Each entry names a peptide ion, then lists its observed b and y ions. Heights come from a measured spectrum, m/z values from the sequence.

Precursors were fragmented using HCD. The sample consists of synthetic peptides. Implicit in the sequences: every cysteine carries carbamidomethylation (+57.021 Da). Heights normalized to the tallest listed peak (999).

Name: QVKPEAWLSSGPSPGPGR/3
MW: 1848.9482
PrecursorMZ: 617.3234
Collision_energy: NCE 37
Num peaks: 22
165.100 14 y3 2+
175.119 160 y1
228.134 87 b2
242.137 226 y5 2+
285.653 24 y6 2+
329.193 143 y3
334.180 118 y7 2+
356.229 20 b3
362.690 27 y8 2+
386.215 176 y4
420.224 31 b7 2+
483.267 999 y5
570.299 267 y6
599.304 29 y12 2+
653.362 132 b6
667.352 894 y7
724.374 604 y8
811.406 485 y9
839.441 169 b7
898.438 796 y10
952.525 24 b8
1011.522 76 y11

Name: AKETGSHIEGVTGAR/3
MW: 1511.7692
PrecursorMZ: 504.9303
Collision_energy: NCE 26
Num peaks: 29
175.119 25 y1
200.139 176 b2
303.178 37 y3
329.182 57 b3
356.175 118 b7 2+
401.725 28 y8 2+
404.225 89 y4
412.717 72 b8 2+
430.230 14 b4
470.254 49 y9 2+
477.238 112 b9 2+
503.294 32 y5
505.749 76 b10 2+
513.770 23 y10 2+
542.281 93 y11 2+
555.283 28 b11 2+
560.315 229 y6
574.283 7 b6
592.805 358 y12 2+
605.807 5 b12 2+
634.318 7 b13 2+
657.326 999 y13 2+
689.358 315 y7
711.342 133 b7
721.373 28 y14 2+
802.442 88 y8
824.426 4 b8
939.501 4 y9
1083.554 4 y11

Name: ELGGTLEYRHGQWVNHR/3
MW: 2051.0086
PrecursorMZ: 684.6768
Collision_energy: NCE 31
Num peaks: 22
175.119 303 y1
243.134 58 b2
312.178 33 y2
356.188 24 y5 2+
357.177 16 b4
426.221 42 y3
448.728 25 y7 2+
510.261 16 b9 2+
517.257 27 y8 2+
525.289 75 y4
595.308 80 y9 2+
676.840 329 y10 2+
711.369 83 y5
741.361 292 y11 2+
797.903 269 y12 2+
839.427 34 y6
848.427 133 y13 2+
876.938 165 y14 2+
896.449 154 y7
905.448 999 y15 2+
961.990 31 y16 2+
1033.507 56 y8

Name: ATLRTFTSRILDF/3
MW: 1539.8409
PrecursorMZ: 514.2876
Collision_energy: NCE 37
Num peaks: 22
166.086 743 y1
173.092 178 b2
281.113 238 y2
396.224 11 b7 2+
442.277 67 b4
499.769 8 y8 2+
517.791 586 b9 2+
543.325 79 b5
574.333 174 b10 2+
628.343 63 y10 2+
630.875 188 b11 2+
663.382 56 y5
684.885 592 y11 2+
688.388 999 b12 2+
690.393 85 b6
735.409 378 y12 2+
750.414 178 y6
791.441 28 b7
851.462 155 y7
878.473 15 b8
998.531 25 y8
1099.578 44 y9

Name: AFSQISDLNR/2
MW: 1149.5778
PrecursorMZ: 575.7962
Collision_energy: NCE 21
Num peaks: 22
175.119 34 y1
219.113 390 b2
289.162 75 y2
302.656 2 y5 2+
306.145 115 b3
359.198 5 y6 2+
402.246 63 y3
423.227 75 y7 2+
434.203 183 b4
466.743 574 y8 2+
517.273 144 y4
540.278 100 y9 2+
547.287 288 b5
604.305 999 y5
634.320 37 b6
717.389 479 y6
749.346 17 b7
845.448 125 y7
862.430 18 b8
932.480 468 y8
976.473 10 b9
1079.548 2 y9

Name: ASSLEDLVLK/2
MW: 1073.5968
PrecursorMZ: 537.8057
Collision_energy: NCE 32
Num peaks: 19
147.113 168 y1
159.076 317 b2
246.108 47 b3
260.197 263 y2
358.713 4 y6 2+
359.193 8 b4
359.265 113 y3
415.255 86 y7 2+
458.771 26 y8 2+
472.349 127 y4
488.235 4 b5
502.287 16 y9 2+
587.376 304 y5
603.262 7 b6
716.419 999 y6
815.415 4 b8
829.503 374 y7
916.535 572 y8
1003.567 104 y9

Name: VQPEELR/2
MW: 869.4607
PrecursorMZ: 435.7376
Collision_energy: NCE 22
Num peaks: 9
175.119 6 y1
228.134 363 b2
288.203 18 y2
322.174 211 y5 2+
386.203 9 y6 2+
417.246 10 y3
546.288 8 y4
643.341 999 y5
771.400 3 y6

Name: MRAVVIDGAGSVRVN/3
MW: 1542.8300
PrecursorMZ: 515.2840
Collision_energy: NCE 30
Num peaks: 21
133.061 470 y1
232.129 37 y2
316.180 36 y6 2+
388.230 131 y3
393.221 42 b7 2+
421.731 49 b8 2+
458.254 182 b4
487.299 234 y4
494.265 204 y10 2+
557.323 740 b5
574.331 225 y5
631.352 999 y6
656.861 80 b13 2+
670.407 205 b6
702.389 175 y7
706.396 47 b14 2+
759.411 220 y8
785.434 227 b7
842.455 381 b8
874.438 152 y9
913.492 64 b9

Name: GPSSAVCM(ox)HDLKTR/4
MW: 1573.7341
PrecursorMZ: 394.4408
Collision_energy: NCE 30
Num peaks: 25
155.081 388 b2
175.119 672 y1
202.634 29 y3 2+
242.114 71 b3
259.176 752 y4 2+
276.167 506 y2
359.504 58 y8 3+
385.219 406 y6 2+
392.527 117 y9 3+
400.183 54 b5
404.262 529 y3
416.206 101 y10 3+
445.217 72 y11 3+
458.737 206 y7 2+
474.227 40 y12 3+
499.251 39 b6
517.346 278 y4
538.752 999 y8 2+
588.287 568 y9 2+
623.805 453 y10 2+
632.373 282 y5
667.321 130 y11 2+
769.432 279 y6
916.467 58 y7
1076.498 38 y8